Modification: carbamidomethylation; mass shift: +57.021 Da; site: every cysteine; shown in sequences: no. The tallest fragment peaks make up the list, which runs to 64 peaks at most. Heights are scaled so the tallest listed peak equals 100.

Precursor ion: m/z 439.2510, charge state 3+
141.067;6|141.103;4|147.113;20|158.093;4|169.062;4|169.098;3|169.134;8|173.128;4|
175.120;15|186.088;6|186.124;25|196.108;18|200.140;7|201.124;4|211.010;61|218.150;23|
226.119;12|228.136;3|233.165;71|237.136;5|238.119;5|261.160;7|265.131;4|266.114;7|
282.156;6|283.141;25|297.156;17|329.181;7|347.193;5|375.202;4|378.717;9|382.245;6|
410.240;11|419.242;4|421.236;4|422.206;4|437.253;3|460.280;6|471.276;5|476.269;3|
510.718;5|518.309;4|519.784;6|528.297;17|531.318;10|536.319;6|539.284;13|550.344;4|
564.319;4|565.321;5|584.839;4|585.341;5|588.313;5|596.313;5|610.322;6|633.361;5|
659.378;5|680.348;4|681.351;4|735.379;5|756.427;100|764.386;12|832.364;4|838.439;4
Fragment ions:
- 147.113: y1 +K
- 218.150: y2 +A
- 347.193: y3 +E
- 460.280: y4 +I
- 531.318: y5 +A
- 659.378: y6 +Q
- 756.427: y7 +P
- 378.717: y7^2+
- 471.276: y9^2+ +GK
- 528.297: y10^2+ +N
- 584.839: y11^2+ +I
- 261.160: b2 +FI
- 375.202: b3 +N
- 200.140: y2-18
- 201.124: y2-17
- 329.181: y3-18
- 519.784: y10-17^2+
- 233.165: a2
- 186.124: internal GK
- 226.119: internal PQ
- 228.136: internal IN
- 297.156: internal PQA
- 410.240: internal PQAI
- 539.284: internal PQAIE
- 610.322: internal PQAIEA
- 585.341: y11^2+ isotope
Proposed sequence: FINGKPQAIEAK - 99%
Mods: none; Monoisotopic mass: 1314.7296 Da; Precursor error: +1.2 ppm; Bonds covered: 10 of 11; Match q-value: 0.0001; Stretches of unproven order: G4-K5

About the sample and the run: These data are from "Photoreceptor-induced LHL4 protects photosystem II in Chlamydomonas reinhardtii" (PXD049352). Material from Chlamydomonas reinhardtii was analysed. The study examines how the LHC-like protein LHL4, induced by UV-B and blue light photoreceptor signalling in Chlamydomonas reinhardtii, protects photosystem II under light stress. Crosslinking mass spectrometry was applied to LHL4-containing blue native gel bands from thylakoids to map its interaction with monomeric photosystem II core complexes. Protease for the digest: trypsin. Instrument = Orbitrap Exploris 480.